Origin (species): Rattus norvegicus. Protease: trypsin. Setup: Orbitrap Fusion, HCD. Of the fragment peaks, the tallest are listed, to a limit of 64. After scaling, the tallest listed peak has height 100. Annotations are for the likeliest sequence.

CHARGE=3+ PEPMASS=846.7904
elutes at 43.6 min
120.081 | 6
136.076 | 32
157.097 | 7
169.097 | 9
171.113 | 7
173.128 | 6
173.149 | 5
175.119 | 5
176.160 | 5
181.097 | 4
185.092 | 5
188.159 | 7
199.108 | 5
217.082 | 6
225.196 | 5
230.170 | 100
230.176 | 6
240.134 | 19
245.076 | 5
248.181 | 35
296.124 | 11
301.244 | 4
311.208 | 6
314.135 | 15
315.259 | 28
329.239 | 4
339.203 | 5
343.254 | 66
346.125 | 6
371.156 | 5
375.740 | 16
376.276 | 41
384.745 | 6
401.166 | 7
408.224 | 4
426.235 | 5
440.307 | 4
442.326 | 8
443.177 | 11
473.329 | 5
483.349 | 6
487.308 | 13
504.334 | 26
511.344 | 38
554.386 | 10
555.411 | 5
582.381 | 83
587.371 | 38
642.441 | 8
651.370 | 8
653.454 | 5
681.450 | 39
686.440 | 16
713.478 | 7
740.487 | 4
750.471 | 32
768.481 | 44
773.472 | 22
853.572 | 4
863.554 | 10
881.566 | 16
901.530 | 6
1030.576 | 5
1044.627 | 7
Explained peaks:
| m/z | ion |
|---|---|
| 376.276 | y1 +K(tmt) |
| 504.334 | y2 +Q |
| 651.370 | y3 +M(ox) |
| 343.254 | b1 +(tmt)-L |
| 440.307 | b2 +P |
| 511.344 | b3 +A |
| 582.381 | b4 +A |
| 681.450 | b5 +V |
| 768.481 | b6 +S |
| 881.566 | b7 +L |
| 1044.627 | b8 +Y |
| 487.308 | y2-NH3 |
| 587.371 | y3-CH4SO |
| 686.440 | y4-CH4SO |
| 773.472 | y5-CH4SO |
| 901.530 | y6-CH4SO |
| 1030.576 | y7-CH4SO |
| 750.471 | b6-H2O |
| 863.554 | b7-H2O |
| 315.259 | a1 |
| 483.349 | a3 |
| 554.386 | a4 |
| 653.454 | a5 |
| 740.487 | a6 |
| 853.572 | a7 |
| 157.097 | int SP-CO |
| 169.097 | int PA |
| 171.113 | int AV |
| 181.097 | int PT-H2O |
| 185.092 | int SP |
| 199.108 | int PT |
| 217.082 | int TD |
| 240.134 | int PAA |
| 245.076 | int DE |
| 296.124 | int PTD-H2O |
| 314.135 | int PTD |
| 339.203 | int PAAV |
| 346.125 | int TDE |
| 401.166 | int SPTD |
| 426.235 | int PAAVS |
| 443.177 | int PTDE |
| 136.076 | immonium Y |
| 230.170 | whole tag |
Top candidate: (tmt)-LPAAVSLYSPTDEQSVM(ox)QK(tmt) - very high
Chemical formula: C106[13C]8H186N24[15N]2O36S
Monoisotopic mass: 2537.3453 Da
Share of listed intensity explained: 84%
Backbone bonds with an ion: 11 of 18
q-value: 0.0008
Species: Rattus norvegicus
Residues the ladder does not order: S9-V16